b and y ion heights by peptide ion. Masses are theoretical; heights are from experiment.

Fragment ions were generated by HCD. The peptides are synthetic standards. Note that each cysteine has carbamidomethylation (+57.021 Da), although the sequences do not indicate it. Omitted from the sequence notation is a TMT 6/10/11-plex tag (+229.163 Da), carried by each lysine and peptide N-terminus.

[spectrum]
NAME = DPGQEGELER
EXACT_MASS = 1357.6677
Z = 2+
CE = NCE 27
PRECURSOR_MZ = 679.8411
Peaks
* 345.197 -> 100 <b1>
* 1014.485 -> 26 <y9>
* 175.119 -> 19 <y1>
* 417.246 -> 11 <y3>
* 603.310 -> 10 <y5>
* 756.373 -> 6 <b5>
* 942.437 -> 5 <b7>
* 1184.563 -> 3 <b9>
* 507.746 -> 2 <y9++>
* 627.330 -> 2 <b4>
* 732.352 -> 1 <y6>
* 1055.521 -> 1 <b8>

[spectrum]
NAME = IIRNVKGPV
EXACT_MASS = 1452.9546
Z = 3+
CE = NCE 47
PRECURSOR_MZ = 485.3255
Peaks
* 343.254 -> 100 <b1>
* 215.139 -> 75 <y2>
* 456.338 -> 47 <b2>
* 629.418 -> 26 <y4>
* 306.723 -> 21 <b3++>
* 825.551 -> 14 <b5>
* 272.160 -> 13 <y3>
* 363.745 -> 13 <b4++>
* 612.439 -> 7 <b3>
* 728.487 -> 5 <y5>
* 556.361 -> 4 <y8++>
* 726.482 -> 4 <b4>
* 118.086 -> 2 <y1>
* 364.747 -> 2 <y5++>

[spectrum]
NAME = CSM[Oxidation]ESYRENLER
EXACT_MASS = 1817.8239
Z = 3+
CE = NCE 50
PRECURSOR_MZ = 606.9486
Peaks
* 175.119 -> 100 <y1>
* 477.233 -> 37 <b2>
* 390.201 -> 32 <b1>
* 660.331 -> 24 <y5>
* 531.289 -> 21 <y4>
* 304.162 -> 10 <y2>
* 417.246 -> 10 <y3>
* 490.251 -> 6 <y7++>
* 533.767 -> 6 <y8++>
* 758.342 -> 5 <b10++>
* 598.289 -> 3 <y9++>
* 624.268 -> 3 <b3>
* 408.720 -> 2 <y6++>
* 753.311 -> 1 <b4>

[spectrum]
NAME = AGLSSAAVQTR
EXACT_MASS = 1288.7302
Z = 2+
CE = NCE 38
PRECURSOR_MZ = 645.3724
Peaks
* 645.368 -> 100 <y6>
* 787.451 -> 11 <b7>
* 175.119 -> 10 <y1>
* 716.414 -> 7 <b6>
* 301.207 -> 7 <b1>
* 358.229 -> 6 <b2>
* 989.537 -> 4 <y10>
* 471.313 -> 4 <b3>
* 886.520 -> 4 <b8>
* 819.432 -> 4 <y8>
* 558.345 -> 3 <b4>
* 276.167 -> 2 <y2>
* 732.400 -> 2 <y7>
* 1115.626 -> 2 <b10>
* 404.225 -> 1 <y3>
* 1014.578 -> 1 <b9>
* 574.331 -> 1 <y5>
* 503.294 -> 1 <y4>
* 932.516 -> 1 <y9>

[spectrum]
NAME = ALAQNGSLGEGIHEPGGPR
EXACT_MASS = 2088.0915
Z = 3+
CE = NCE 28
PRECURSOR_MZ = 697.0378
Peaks
* 483.267 -> 100 <y5>
* 803.923 -> 75 <b14++>
* 749.369 -> 62 <y7>
* 375.188 -> 50 <y7++>
* 612.310 -> 38 <y6>
* 739.402 -> 38 <b13++>
* 871.484 -> 38 <b7>
* 1105.538 -> 38 <y11>
* 460.241 -> 25 <y9++>
* 553.273 -> 25 <y11++>
* 613.387 -> 25 <b4>
* 919.474 -> 25 <y9>
* 485.328 -> 12 <b3>
* 609.815 -> 12 <y12++>
* 727.430 -> 12 <b5>
* 984.568 -> 12 <b8>
* 1227.653 -> 12 <b11>
* 1340.737 -> 12 <b12>

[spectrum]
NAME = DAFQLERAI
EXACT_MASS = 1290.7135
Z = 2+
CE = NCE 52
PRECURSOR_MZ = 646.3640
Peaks
* 416.234 -> 100 <b2>
* 345.197 -> 88 <b1>
* 563.303 -> 56 <b3>
* 691.361 -> 27 <b4>
* 359.240 -> 15 <y3>
* 132.102 -> 13 <y1>
* 203.139 -> 6 <y2>
* 488.283 -> 5 <y4>
* 804.445 -> 3 <b5>
* 947.531 -> 3 <y8>
* 545.298 -> 2 <b7++>
* 601.367 -> 2 <y5>
* 933.488 -> 2 <b6>